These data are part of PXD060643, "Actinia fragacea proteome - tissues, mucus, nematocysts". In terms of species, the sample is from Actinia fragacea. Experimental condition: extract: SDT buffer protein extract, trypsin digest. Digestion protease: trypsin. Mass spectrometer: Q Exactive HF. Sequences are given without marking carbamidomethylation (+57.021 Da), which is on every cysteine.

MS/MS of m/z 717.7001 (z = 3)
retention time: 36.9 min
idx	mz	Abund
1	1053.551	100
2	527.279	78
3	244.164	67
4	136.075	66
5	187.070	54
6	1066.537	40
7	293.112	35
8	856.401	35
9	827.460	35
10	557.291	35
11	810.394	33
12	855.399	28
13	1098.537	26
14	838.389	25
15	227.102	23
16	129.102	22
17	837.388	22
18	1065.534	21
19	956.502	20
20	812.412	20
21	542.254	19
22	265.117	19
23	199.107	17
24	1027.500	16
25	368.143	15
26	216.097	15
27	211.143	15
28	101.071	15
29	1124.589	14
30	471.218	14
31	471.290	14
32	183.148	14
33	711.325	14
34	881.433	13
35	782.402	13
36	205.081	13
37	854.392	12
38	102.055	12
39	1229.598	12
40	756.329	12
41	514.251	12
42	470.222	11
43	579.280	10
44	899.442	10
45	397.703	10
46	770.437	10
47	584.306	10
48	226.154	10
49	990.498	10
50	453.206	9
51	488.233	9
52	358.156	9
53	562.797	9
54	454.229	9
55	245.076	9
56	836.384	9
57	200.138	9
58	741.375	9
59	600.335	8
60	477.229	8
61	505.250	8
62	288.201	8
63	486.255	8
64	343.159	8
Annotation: none made
Rank 1: not identified
Neutral mass: 2150.078 Da